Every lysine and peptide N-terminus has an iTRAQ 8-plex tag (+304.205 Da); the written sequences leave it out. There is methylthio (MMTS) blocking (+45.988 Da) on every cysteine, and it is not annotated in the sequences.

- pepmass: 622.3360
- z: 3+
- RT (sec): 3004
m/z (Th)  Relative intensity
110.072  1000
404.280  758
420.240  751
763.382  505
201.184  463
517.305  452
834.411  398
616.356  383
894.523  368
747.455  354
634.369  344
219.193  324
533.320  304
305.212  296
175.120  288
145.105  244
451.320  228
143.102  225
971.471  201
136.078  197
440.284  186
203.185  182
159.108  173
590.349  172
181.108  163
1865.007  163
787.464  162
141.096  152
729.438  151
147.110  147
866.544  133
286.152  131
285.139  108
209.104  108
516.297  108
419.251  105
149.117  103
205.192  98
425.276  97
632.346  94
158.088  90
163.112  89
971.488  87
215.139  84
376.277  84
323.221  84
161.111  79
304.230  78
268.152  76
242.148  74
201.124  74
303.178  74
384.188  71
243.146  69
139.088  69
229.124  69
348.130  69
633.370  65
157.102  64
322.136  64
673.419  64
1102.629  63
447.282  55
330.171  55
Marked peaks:
imm(H) 110.072
y1 175.120
int(HA-CO) 181.108
int(HA) 209.104
int(IT) 215.139
int(LQ) 242.148
y2-NH3 286.152
y2 303.178
intact tag 305.212
b1 420.240
b6(2+) 516.297
y4 517.305
b2 533.320
b3-H2O 616.356
y5 632.346
b3 634.369
b4-H2O 729.438
b4 747.455
y6 763.382
y7 834.411
b5 894.523
y8 971.471
b7 1102.629
Possible sequences: {"DITLFHAMDTLQR": 0.99}
Molecular formula: C75[13C]7H133N22[15N]O24S
Theoretical neutral mass: 1863.9820 Da
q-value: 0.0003
Protein match: Metastasis-associated protein MTA2 (MTA2, O94776)
Protein positions: 228-240
Taxon: Homo sapiens
Stretches of unproven order: T10-L11

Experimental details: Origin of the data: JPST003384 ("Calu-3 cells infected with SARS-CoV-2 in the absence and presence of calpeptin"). Taxon: Homo sapiens. Sample conditions: strain: Calu-3; material: cells. Cleaved with trypsin. What were the spectra measured on? TripleTOF 5600.